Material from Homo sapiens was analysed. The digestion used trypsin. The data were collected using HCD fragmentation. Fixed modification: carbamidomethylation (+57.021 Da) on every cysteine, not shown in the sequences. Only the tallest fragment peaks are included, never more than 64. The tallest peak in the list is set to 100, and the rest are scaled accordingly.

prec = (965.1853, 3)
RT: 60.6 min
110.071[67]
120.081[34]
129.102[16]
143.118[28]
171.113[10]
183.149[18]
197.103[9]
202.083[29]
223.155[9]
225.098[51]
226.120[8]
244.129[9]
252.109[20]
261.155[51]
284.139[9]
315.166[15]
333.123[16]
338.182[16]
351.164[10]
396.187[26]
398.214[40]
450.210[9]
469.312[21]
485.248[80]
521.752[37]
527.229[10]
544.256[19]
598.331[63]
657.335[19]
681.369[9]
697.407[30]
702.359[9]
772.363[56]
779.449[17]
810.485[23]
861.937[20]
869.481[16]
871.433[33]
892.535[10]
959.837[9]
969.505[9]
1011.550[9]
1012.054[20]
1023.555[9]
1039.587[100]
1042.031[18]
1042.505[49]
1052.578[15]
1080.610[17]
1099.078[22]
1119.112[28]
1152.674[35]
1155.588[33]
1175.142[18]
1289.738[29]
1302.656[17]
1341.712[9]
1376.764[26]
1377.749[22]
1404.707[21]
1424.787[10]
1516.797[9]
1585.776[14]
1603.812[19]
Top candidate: [+42.0106]-GISNMLDVNGLFTLSHITQLVLSHNK
Certainty: 90%
Modifications: acetylation on the N-terminus
Formula: C128H209N35O39S
Calculated mass: 2892.5168 Da
Share of listed intensity explained: 65%
From protein: Ras suppressor protein 1 (RSU1, Q15404)
Precursor neutral mass: 2892.534 Da
Stretches of unproven order: G1-M5, L6-V8, N9-L11, F12-T13, T18-Q19, N25-K26
Assignments:
- imm. H, 110.071
- imm. F, 120.081
- y1-H2O, 129.102
- int(GL-CO), 143.118
- int(GL), 171.113
- int(SH-CO), 197.103
- int(SN), 202.083
- int(SH), 225.098
- y2-NH3, 244.129
- int(HN), 252.109
- y2, 261.155
- int(ISN), 315.166
- int(SNM), 333.123
- int(LSH), 338.182
- b4-H2O, 396.187
- y3, 398.214
- y4, 485.248
- b5-H2O, 527.229
- y5, 598.331
- y6, 697.407
- y7, 810.485
- y15++, 869.481
- b16++, 871.433
- b18-H2O++, 969.505
- y18++, 1011.550
- y18++ isotope, 1012.054
- y9, 1039.587
- y19-NH3++, 1052.578
- b20++, 1099.078
- y10, 1152.674
- y21++, 1175.142
- y11, 1289.738
- y12, 1376.764
- b13, 1404.707